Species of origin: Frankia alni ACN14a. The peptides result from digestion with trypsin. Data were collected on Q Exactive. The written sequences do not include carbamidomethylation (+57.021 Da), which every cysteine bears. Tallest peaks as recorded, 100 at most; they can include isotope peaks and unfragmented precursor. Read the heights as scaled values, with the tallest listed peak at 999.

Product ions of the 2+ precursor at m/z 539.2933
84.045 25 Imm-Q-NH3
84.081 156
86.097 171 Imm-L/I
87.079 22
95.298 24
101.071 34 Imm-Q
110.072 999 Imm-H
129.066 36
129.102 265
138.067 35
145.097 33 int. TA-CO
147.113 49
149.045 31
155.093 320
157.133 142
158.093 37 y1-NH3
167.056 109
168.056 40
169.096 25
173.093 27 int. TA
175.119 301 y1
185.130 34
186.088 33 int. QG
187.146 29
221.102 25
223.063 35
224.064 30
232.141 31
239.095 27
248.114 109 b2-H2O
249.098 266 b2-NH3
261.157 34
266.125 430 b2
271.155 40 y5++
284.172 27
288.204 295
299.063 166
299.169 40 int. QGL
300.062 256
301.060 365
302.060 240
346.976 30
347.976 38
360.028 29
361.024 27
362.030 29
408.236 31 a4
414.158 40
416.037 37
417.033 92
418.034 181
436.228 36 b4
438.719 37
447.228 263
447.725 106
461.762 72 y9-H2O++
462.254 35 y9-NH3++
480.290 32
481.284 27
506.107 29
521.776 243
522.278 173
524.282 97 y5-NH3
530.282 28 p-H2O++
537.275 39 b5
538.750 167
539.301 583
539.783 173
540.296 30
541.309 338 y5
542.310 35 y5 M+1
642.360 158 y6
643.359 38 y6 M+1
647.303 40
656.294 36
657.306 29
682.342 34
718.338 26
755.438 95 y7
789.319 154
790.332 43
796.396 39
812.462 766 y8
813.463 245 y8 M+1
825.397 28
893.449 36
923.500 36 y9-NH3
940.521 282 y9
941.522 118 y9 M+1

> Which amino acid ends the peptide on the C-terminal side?
That is arginine (R).

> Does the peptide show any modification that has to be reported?
No, none.

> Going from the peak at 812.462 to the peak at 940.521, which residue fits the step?
Difference 128.059, in line with glutamine (Q) (residue mass 128.059).

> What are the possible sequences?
{"HQGLTPPTAR": 0.99}

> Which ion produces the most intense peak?
m/z 110.072, ion Imm-H, the immonium ion of histidine.